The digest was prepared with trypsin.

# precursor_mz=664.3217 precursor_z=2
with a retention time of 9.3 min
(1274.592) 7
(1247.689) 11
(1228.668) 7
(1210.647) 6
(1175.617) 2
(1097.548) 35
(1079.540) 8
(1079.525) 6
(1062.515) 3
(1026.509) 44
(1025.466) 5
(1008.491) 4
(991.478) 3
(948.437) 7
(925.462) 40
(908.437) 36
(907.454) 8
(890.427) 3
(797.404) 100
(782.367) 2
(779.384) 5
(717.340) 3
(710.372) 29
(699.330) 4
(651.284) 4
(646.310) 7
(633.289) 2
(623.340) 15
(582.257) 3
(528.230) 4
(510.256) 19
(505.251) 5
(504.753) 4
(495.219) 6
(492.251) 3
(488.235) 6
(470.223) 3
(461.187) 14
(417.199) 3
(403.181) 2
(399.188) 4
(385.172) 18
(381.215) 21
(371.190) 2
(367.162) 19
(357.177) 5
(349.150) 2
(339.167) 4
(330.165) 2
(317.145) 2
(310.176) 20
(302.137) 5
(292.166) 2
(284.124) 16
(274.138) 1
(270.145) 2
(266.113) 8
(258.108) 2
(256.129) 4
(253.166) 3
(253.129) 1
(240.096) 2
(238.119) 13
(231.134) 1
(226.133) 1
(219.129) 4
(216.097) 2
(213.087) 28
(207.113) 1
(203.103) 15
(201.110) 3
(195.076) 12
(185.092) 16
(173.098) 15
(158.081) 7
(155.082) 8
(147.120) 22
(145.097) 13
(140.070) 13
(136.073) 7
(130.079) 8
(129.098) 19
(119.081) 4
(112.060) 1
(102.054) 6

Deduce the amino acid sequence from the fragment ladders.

The neutral mass calculated from the precursor m/z 664.3217 and charge 2+ is 1326.629 Da.

In the y series, reading runs from the C-terminus and begins at water plus a proton (19.018):
y2 310.176: +291.158 = a gap that may be K + Y (this step gives no order)
y3 381.215: +71.039 = A
y4 510.256: +129.041 = E
y5 623.340: +113.084 = L/I
y6 710.372: +87.032 = S
y7 797.404: +87.032 = S
y8 925.462: +128.058 = Q
y9 1026.509: +101.047 = T
y10 1097.548: +71.039 = A
The whole peptide (MH+) lies 230.09 above the last y ion, matching a gap that may be E + T (this step gives no order)

b series, N-terminal residue first, counted from a proton (1.007):
b 302.137: +301.130 = an open gap
b 403.181: +101.044 = T

From these steps alone: [230.09 Da]ATQSSLEA[291.158 Da]. L = Leu or Ile.

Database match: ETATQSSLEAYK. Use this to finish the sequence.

ET accounts for the 230.09 gap (calc. 230.090).
YK accounts for the 291.158 gap (calc. 291.158).
The whole peptide comes to 1326.630 Da, against 1326.629 measured.

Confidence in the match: very strong
Ion assignments: 102.054 -> a1+, 136.073 -> immonium Y, 203.103 -> a2+, 213.087 -> b2-H2O+, 216.097 -> internal-QS, 274.138 -> a3+, 284.124 -> b3-H2O+, 292.166 -> y2-H2O+, 302.137 -> b3+, 310.176 -> y2+, 317.145 -> internal-TQS, 330.165 -> internal-SLE, 381.215 -> y3+, 385.172 -> b4-H2O+, 403.181 -> b4+, 417.199 -> internal-SSLE, 504.753 -> y9-H2O++, 505.251 -> y9-NH3++, 510.256 -> y4+, 623.340 -> y5+, 710.372 -> y6+, 797.404 -> y7+, 907.454 -> y8-H2O+, 908.437 -> y8-NH3+, 925.462 -> y8+, 1008.491 -> y9-H2O+, 1026.509 -> y9+, 1079.540 -> y10-H2O+, 1097.548 -> y10+